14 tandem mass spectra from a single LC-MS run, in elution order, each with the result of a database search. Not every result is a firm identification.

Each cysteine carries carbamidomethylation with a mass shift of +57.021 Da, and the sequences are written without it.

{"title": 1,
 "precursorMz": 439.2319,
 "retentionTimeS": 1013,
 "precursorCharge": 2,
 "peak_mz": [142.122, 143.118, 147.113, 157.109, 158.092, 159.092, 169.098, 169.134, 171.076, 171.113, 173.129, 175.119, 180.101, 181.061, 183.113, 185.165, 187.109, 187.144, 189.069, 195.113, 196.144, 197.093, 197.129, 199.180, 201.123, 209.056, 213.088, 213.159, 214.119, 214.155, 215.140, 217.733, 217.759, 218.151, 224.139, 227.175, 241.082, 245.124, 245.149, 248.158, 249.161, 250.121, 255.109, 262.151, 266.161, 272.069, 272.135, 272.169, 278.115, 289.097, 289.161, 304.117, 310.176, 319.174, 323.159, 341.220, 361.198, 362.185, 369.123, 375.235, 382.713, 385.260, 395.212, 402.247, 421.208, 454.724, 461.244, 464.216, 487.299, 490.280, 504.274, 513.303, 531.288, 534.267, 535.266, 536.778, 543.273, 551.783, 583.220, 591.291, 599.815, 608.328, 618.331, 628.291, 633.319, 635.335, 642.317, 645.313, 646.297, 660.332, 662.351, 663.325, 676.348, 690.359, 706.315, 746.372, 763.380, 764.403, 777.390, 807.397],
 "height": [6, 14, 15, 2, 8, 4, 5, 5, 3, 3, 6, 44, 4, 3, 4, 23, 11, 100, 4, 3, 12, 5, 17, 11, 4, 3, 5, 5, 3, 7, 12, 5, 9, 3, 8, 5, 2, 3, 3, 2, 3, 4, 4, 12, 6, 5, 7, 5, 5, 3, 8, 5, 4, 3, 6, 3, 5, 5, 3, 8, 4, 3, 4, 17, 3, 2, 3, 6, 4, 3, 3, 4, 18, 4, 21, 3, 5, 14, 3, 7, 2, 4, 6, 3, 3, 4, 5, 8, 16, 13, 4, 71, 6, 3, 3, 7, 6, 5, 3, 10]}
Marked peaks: 187.144 -> a2, 663.325 -> y5, 175.119 -> y1, 535.266 -> y4, 197.129 -> b2-H2O, 646.297 -> y5-NH3, 262.151 -> y2, 215.140 -> b2, 645.313 -> y5-H2O, 158.092 -> y1-NH3, 375.235 -> y3, 323.159 -> y5-H2O²⁺, 173.129 -> int LS-CO, 183.113 -> int LS-H2O, 201.123 -> int LS, 289.097 -> int QC, 245.124 -> y2-NH3, 157.109 -> y1-H2O
Proposed peptide: TIQCLSR
ID confidence: almost certain, 98%
Modified residues: only the fixed ones | Formula: C35H64N12O12S | Calculated monoisotopic mass: 876.4487 Da | Explained intensity: 43% | Species: Bos taurus

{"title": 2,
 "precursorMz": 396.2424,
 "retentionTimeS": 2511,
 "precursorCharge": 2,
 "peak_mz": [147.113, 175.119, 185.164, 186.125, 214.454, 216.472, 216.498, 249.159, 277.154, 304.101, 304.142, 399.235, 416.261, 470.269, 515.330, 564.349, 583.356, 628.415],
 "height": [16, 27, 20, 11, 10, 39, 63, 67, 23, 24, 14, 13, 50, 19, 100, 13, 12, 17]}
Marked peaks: 515.330 -> y5, 249.159 -> a2, 416.261 -> y4, 175.119 -> y1, 277.154 -> b2, 628.415 -> y6, 399.235 -> y4-NH3
Proposed peptide: YLVALGR
ID confidence: highly likely, 95%
Modified residues: none | Formula: C37H62N10O9 | Calculated monoisotopic mass: 790.4701 Da | Explained intensity: 55%

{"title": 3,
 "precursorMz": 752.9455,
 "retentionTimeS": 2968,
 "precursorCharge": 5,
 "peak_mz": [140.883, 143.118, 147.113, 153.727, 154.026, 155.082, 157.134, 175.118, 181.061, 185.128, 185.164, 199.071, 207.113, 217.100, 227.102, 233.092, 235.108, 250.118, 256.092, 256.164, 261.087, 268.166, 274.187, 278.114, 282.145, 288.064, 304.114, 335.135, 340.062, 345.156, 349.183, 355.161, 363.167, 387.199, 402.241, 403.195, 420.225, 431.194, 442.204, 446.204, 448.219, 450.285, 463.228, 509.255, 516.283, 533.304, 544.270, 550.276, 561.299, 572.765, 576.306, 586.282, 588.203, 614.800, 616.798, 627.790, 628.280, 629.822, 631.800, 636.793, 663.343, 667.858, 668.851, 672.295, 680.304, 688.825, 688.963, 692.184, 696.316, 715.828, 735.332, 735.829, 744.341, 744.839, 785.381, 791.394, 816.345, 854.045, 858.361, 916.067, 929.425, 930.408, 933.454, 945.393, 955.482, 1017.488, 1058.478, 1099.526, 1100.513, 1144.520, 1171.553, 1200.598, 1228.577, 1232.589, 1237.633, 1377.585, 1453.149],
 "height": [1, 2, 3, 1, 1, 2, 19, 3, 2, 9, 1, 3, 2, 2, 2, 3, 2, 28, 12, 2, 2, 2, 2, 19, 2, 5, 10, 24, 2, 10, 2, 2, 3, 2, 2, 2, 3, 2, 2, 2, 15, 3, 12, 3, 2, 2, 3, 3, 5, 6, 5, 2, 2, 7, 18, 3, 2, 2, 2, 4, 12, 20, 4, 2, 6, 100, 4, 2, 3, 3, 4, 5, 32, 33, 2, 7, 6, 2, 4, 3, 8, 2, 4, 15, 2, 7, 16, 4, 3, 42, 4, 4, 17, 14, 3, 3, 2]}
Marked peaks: 157.134 -> a2, 463.228 -> y4, 663.343 -> y6, 185.128 -> b2, 1017.488 -> y9, 791.394 -> y7, 576.306 -> y5, 175.118 -> y1, 509.255 -> y9²⁺, 349.183 -> y3, 256.164 -> b3, 387.199 -> y7-H2O²⁺, 446.204 -> y4-NH3
Proposed peptide: ALATLNHPNIVHYHNCWDGHDYDPEQSLNSSR
ID confidence: highly likely, 90%
Modified residues: only the fixed ones | Formula: C162H234N50O53S | Calculated monoisotopic mass: 3759.6873 Da | Explained intensity: 12%

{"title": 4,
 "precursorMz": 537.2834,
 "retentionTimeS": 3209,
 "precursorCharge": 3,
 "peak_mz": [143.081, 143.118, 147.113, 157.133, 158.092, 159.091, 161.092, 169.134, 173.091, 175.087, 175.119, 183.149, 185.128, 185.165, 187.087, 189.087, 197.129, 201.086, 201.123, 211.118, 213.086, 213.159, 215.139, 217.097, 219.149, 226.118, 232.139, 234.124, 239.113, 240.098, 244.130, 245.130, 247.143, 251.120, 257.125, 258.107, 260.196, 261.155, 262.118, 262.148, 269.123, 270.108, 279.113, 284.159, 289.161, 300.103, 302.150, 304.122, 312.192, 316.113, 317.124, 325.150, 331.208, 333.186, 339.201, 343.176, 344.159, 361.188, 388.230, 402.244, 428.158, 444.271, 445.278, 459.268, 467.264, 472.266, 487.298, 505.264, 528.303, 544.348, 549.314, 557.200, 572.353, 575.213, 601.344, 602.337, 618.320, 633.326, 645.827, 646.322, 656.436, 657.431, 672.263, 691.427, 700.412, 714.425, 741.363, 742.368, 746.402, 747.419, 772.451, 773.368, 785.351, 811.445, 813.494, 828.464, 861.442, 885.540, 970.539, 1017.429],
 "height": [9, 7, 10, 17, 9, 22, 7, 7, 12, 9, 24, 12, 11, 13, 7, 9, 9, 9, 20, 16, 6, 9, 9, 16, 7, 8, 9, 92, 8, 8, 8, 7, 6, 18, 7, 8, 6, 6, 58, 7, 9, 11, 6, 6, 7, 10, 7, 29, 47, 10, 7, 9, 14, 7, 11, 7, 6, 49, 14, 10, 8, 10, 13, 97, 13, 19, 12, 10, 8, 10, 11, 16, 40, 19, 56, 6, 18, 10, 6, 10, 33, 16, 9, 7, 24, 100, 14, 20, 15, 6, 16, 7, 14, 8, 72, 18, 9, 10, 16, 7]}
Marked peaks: 159.091 -> imm(W), 201.123 -> y2-NH3, 746.402 -> y7, 549.314 -> b5, 147.113 -> y1, 646.322 -> b11²⁺, 633.326 -> y6, 505.264 -> y5, 244.130 -> y5-H2O²⁺
Proposed peptide: HQAVLWEIQDATAK
ID confidence: more likely than not, 65%
Likely interfering peptide: EGMQEPIQQLGAVGR (3+), giving 175.119 -> y1, 232.139 -> y2, 331.208 -> y3, 402.244 -> y4, 459.268 -> y5, 572.353 -> y6, 575.213 -> b5, 672.263 -> b6, 700.412 -> y7, 785.351 -> b7, 828.464 -> y8

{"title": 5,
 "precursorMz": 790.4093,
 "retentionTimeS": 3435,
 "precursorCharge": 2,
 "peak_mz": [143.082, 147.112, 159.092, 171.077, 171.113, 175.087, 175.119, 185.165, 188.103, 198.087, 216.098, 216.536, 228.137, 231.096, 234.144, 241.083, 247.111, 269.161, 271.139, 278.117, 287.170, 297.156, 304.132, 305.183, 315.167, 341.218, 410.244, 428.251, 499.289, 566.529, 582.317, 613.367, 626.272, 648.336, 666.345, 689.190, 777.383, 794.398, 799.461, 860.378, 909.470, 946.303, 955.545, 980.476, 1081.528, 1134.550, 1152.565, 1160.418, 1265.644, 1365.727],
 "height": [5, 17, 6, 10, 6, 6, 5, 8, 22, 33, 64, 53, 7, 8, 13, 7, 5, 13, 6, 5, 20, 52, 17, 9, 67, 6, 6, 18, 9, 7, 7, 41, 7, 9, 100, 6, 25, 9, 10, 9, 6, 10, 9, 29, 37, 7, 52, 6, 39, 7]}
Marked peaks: 666.345 -> y6, 315.167 -> b3, 216.098 -> b2, 297.156 -> b3-H2O, 1152.565 -> y10, 1265.644 -> y11, 1081.528 -> y9, 198.087 -> b2-H2O, 980.476 -> y8, 777.383 -> y7-NH3, 188.103 -> a2, 287.170 -> a3, 428.251 -> b4, 147.112 -> y1, 234.144 -> y2, 305.183 -> y3, 648.336 -> y6-H2O, 794.398 -> y7, 499.289 -> b5, 582.317 -> b6-H2O, 1134.550 -> y10-H2O, 159.092 -> imm(W), 410.244 -> b4-H2O
Proposed peptide: NTVLATWQPYTASK
ID confidence: almost certain, 99%
Modified residues: none | Formula: C72H110N18O22 | Calculated monoisotopic mass: 1578.8042 Da | Explained intensity: 69% | Species: Bos taurus

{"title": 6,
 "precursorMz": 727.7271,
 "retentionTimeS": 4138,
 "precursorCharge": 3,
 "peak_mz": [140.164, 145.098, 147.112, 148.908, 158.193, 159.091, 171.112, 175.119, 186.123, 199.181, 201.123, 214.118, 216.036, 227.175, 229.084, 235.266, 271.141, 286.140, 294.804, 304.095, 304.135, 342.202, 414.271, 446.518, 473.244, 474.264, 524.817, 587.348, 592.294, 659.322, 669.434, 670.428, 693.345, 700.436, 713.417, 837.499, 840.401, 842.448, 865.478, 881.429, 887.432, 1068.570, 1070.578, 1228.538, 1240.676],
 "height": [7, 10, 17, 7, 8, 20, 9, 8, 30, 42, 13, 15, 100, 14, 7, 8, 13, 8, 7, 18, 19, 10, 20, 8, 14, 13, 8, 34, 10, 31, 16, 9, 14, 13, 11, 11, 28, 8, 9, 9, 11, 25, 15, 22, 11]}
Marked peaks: 587.348 -> y5, 659.322 -> b6, 1068.570 -> y10, 159.091 -> imm(W), 473.244 -> b5, 474.264 -> y4, 700.436 -> y6, 887.432 -> b8, 837.499 -> y7, 342.202 -> y6-NH3²⁺, 145.098 -> a2, 175.119 -> y1
Proposed peptide: ATDGKWEVLIGSSHILTPTR
ID confidence: highly likely, 90%
Modified residues: none | Formula: C97H157N27O30 | Calculated monoisotopic mass: 2180.1590 Da | Explained intensity: 27% | Species: Bos taurus

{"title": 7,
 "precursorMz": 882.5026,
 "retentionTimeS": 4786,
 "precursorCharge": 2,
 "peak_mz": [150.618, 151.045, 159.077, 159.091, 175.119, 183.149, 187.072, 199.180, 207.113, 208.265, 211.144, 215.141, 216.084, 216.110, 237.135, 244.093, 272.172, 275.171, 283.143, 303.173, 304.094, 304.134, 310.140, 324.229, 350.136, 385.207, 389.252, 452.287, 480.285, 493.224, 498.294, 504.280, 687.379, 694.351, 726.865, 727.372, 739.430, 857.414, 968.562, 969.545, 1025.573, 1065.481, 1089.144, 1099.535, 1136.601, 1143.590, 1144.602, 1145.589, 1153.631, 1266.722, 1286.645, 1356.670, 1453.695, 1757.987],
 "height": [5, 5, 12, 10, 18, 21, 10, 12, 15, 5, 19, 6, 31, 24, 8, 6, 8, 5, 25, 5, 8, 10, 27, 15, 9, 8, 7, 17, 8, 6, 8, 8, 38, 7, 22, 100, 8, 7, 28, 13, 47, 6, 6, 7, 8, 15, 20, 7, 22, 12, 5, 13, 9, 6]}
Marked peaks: 1025.573 -> y10, 687.379 -> y6, 968.562 -> y9, 1153.631 -> y11, 175.119 -> y1, 452.287 -> int PILQ, 324.229 -> int LPI, 1266.722 -> y12, 1136.601 -> y11-NH3, 739.430 -> b7, 498.294 -> b5, 385.207 -> b4, 480.285 -> b5-H2O, 504.280 -> y10-H2O²⁺, 303.173 -> y2
Proposed peptide: SSLPILQGPALPSSLQR
ID confidence: almost certain, 99%
Modified residues: none | Formula: C78H134N22O24 | Calculated monoisotopic mass: 1762.9941 Da | Explained intensity: 32% | Species: Bos taurus

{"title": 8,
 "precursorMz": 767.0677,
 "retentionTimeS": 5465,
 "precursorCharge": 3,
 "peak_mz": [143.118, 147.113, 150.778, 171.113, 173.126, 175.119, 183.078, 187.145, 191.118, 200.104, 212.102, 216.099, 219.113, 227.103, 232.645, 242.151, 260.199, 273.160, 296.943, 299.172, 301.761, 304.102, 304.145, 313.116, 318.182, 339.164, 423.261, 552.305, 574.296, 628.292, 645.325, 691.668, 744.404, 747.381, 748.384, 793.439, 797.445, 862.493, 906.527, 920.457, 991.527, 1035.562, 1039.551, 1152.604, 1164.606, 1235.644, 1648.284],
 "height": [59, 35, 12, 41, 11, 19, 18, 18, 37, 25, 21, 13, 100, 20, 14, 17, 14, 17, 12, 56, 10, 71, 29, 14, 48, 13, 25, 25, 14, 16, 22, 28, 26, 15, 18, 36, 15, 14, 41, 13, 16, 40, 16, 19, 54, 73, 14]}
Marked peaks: 219.113 -> b2, 318.182 -> b3, 191.118 -> a2, 744.404 -> y7, 645.325 -> y6, 175.119 -> y1, 1152.604 -> y11, 242.151 -> int AVA, 991.527 -> y19²⁺, 574.296 -> y5
Proposed peptide: FAVAQMSALLDSAHLVASSPQR
ID confidence: highly likely, 90%
Modified residues: none | Formula: C100H163N29O31S | Calculated monoisotopic mass: 2298.1791 Da | Explained intensity: 25% | Species: Bos taurus
Likely interfering peptide: GIQAEEILQEYLK (2+), giving 147.113 -> y1, 171.113 -> b2, 260.199 -> y2, 299.172 -> b3, 423.261 -> y3, 552.305 -> y4, 628.292 -> b6, 906.527 -> y7

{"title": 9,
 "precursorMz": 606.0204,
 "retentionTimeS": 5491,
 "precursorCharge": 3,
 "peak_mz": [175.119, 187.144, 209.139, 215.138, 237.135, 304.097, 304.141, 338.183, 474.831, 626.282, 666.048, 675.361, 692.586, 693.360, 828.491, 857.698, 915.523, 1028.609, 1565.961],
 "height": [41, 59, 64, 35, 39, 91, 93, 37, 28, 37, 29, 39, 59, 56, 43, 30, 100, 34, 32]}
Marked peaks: 915.523 -> y8, 209.139 -> a2, 828.491 -> y7, 175.119 -> y1, 237.135 -> b2, 675.361 -> b6, 338.183 -> b3, 1028.609 -> y9
Proposed peptide: HVTVTHLLSGLEQILR
ID confidence: highly likely, 90%
Modified residues: none | Formula: C81H138N24O23 | Calculated monoisotopic mass: 1815.0367 Da | Explained intensity: 42%

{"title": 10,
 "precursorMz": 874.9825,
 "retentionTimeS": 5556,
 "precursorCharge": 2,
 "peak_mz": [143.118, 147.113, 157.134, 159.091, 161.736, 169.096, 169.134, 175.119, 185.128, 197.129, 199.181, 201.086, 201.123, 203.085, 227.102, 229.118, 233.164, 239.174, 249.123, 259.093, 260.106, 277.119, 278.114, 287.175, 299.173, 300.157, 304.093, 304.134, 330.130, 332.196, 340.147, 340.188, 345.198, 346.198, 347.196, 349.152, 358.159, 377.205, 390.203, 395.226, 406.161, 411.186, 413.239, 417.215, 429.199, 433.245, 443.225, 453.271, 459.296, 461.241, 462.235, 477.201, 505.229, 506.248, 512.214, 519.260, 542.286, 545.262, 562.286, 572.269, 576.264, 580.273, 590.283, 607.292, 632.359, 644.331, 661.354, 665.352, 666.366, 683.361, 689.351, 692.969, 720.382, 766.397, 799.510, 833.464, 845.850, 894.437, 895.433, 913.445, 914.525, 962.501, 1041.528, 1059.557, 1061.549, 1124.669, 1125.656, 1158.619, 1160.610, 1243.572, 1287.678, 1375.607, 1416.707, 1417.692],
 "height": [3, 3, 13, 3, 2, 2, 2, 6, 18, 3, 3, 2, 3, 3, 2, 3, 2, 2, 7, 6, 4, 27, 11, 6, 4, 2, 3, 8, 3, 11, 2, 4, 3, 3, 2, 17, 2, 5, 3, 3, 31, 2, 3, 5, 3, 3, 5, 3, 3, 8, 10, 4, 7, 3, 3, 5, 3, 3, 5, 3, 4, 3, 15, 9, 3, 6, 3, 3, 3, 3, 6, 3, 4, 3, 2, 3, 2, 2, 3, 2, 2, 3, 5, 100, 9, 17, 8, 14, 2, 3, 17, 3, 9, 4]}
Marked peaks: 349.152 -> b3, 1124.669 -> y11, 278.114 -> b2, 462.235 -> b4, 607.292 -> b5-H2O, 260.106 -> b2-H2O, 147.113 -> y1, 459.296 -> y4, 914.525 -> y9, 799.510 -> y8
Proposed peptide: YNALYPLDGLAVVNVK
ID confidence: highly likely, 90%
Modified residues: none | Formula: C82H129N19O23 | Calculated monoisotopic mass: 1747.9509 Da | Explained intensity: 13% | Species: Bos taurus

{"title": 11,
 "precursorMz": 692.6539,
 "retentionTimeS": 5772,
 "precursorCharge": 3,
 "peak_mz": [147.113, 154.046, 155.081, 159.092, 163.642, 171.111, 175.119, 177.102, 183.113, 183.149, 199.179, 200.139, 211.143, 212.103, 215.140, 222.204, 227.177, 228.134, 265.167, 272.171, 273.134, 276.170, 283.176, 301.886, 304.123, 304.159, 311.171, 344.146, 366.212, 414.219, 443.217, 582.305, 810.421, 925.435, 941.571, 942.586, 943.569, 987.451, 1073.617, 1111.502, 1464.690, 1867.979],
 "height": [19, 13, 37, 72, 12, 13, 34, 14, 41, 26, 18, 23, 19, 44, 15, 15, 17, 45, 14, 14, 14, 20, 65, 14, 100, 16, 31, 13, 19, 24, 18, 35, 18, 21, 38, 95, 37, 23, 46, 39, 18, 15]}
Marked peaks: 159.092 -> imm(W), 228.134 -> b2, 1111.502 -> y8, 582.305 -> y4, 175.119 -> y1, 414.219 -> b3, 200.139 -> a2, 925.435 -> y7, 810.421 -> y6, 344.146 -> int DLD
Proposed peptide: LNWGEPMHWDLDMYIR
ID confidence: highly likely, 90%
Modified residues: none | Formula: C95H134N24O25S2 | Calculated monoisotopic mass: 2074.9393 Da | Explained intensity: 27% | Species: Bos taurus

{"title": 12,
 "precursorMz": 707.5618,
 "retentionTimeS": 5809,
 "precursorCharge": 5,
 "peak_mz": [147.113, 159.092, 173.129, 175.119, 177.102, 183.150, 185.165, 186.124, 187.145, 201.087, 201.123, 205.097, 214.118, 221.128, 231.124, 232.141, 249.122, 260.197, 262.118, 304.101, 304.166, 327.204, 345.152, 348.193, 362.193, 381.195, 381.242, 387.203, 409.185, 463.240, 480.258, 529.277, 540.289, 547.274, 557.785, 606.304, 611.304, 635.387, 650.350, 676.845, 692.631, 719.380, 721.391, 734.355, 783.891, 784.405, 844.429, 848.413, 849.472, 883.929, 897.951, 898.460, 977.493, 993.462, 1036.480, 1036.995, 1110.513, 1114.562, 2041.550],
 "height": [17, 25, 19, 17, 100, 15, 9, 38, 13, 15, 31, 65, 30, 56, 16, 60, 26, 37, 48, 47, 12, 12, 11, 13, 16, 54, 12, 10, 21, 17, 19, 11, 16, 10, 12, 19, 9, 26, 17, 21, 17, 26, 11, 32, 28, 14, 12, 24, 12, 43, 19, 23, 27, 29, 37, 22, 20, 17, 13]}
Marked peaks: 260.197 -> y2, 977.493 -> y10, 719.380 -> b6, 159.092 -> imm(W), 480.258 -> y10-H2O²⁺, 606.304 -> b5, 147.113 -> y1, 650.350 -> y6, 1114.562 -> y11, 362.193 -> b3-H2O, 557.785 -> y11²⁺, 529.277 -> b14³⁺, 721.391 -> y7
Proposed peptide: NKHPELPLAVYHVSGEFAMLWHGAQAGAFDLK
ID confidence: highly likely, 90%
Modified residues: none | Formula: C164H241N43O43S | Calculated monoisotopic mass: 3532.7714 Da | Explained intensity: 18% | Species: Bos taurus

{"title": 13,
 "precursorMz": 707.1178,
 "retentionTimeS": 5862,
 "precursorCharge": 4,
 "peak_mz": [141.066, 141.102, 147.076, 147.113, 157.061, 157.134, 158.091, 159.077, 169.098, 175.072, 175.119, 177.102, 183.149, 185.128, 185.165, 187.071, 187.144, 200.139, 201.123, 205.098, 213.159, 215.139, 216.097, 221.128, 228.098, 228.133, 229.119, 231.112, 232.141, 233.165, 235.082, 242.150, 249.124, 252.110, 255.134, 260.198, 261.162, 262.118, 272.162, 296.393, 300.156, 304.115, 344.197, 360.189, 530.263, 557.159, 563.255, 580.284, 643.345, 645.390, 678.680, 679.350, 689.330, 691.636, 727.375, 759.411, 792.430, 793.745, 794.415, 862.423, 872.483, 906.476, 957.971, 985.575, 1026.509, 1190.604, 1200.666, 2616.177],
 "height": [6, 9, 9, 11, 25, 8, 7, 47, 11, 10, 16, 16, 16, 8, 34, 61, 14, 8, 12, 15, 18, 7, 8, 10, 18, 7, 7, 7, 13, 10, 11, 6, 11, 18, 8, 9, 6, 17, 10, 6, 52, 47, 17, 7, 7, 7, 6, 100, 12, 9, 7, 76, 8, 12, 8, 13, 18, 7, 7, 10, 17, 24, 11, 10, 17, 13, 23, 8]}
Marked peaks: 580.284 -> y5, 679.350 -> y6, 187.071 -> b2, 300.156 -> b3, 159.077 -> a2, 185.165 -> int IV-CO, 906.476 -> y8, 213.159 -> int IV, 792.430 -> y7, 262.118 -> int FN, 1026.509 -> b9, 177.102 -> int GF-CO, 175.119 -> y1, 205.098 -> int GF, 187.144 -> int TI-CO, 1190.604 -> y10, 201.123 -> int DL-CO, 643.345 -> b6-H2O, 249.124 -> int FT, 957.971 -> y16²⁺, 221.128 -> int FT-CO, 272.162 -> a3, 185.128 -> int AL, 200.139 -> int NI-CO, 157.134 -> int AL-CO, 229.119 -> int DL, 231.112 -> int FT-H2O, 215.139 -> int TI, 793.745 -> y20³⁺, 158.091 -> y1-NH3, 530.263 -> b5-H2O, 228.133 -> int NI, 678.680 -> b17³⁺, 563.255 -> y5-NH3
Proposed peptide: DALFTILHDLRPQDHFNIVGFSNR
ID confidence: highly likely, 90%
Modified residues: none | Formula: C128H193N37O36 | Calculated monoisotopic mass: 2824.4409 Da | Explained intensity: 62% | Species: Bos taurus

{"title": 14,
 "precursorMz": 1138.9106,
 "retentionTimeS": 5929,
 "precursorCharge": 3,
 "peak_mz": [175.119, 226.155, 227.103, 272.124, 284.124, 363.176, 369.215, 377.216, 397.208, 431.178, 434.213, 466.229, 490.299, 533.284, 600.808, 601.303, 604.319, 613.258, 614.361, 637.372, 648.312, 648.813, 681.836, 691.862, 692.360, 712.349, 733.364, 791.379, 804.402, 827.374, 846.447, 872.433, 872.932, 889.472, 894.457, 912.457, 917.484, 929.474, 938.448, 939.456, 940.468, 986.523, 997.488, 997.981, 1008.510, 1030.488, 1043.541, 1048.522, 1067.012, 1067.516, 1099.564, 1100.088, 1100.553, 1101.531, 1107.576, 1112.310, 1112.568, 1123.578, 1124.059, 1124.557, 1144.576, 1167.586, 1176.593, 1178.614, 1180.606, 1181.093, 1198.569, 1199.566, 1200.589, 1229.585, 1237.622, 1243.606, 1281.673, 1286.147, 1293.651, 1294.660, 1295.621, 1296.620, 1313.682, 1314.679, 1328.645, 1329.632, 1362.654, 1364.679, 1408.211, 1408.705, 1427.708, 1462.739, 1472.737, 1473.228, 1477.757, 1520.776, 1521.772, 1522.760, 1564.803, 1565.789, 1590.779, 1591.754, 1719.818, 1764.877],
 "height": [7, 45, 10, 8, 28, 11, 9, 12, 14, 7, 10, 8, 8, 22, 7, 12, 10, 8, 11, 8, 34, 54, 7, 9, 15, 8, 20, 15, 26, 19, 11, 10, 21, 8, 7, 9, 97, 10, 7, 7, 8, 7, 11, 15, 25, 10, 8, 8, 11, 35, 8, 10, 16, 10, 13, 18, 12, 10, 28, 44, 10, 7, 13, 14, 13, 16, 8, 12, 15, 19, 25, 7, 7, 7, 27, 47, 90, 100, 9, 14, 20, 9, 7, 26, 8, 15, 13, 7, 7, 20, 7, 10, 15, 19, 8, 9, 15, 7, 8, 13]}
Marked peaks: 1293.651 -> y11, 1364.679 -> y12, 1008.510 -> y8, 1178.614 -> y10, 1107.576 -> y9, 1176.593 -> b12, 377.216 -> y3, 614.361 -> b6, 637.372 -> y5, 1048.522 -> b10, 490.299 -> y4, 1564.803 -> y14, 894.457 -> y7, 1477.757 -> y13, 175.119 -> y1, 681.836 -> b14²⁺, 1362.654 -> b14
Proposed peptide: LGSTRVPSSYGAGELLDFSLADAVNQEFLTTR
ID confidence: highly likely, 90%
Modified residues: none | Formula: C150H236N40O51 | Calculated monoisotopic mass: 3413.7103 Da | Explained intensity: 13% | Species: Bos taurus

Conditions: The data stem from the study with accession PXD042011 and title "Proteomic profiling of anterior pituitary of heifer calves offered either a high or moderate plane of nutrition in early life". Sampled organism(s): Bos taurus. The sample: material: anterior pituitary; time: 21 weeks of age. Digestion was done with trypsin. Acquisition: HCD on Q Exactive HF.